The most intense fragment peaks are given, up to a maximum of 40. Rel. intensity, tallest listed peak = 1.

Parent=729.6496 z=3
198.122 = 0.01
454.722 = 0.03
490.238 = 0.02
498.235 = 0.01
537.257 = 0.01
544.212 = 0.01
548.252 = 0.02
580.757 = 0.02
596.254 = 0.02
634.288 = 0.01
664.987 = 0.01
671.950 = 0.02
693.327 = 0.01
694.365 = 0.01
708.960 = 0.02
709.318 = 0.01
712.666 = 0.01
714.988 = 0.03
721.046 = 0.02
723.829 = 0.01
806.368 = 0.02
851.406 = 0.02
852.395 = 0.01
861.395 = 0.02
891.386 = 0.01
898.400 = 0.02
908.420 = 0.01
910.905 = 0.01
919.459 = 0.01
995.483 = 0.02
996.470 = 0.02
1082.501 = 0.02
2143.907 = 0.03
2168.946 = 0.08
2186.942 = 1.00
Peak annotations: y7 908.420, y7^2 454.722, y8^2 +A 490.238, y13^2 806.368, y7-17 891.386, precursor 2186.942
Proposed sequence: DETETM[Oxidation]KDLEAEMRDTTR
Probability: 60%

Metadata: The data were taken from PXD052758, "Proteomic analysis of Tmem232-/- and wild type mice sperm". Sample from Mus musculus. The sample: material: sperm from caudal epididymis; time: 8 weeks old; multiplexed genotypes: Tmem232 knockout and wild type. Digestion of the proteins employed trypsin. Mass spectrometer: timsTOF Pro. Fragments with a clear isotope pattern were recalculated as singly charged ions.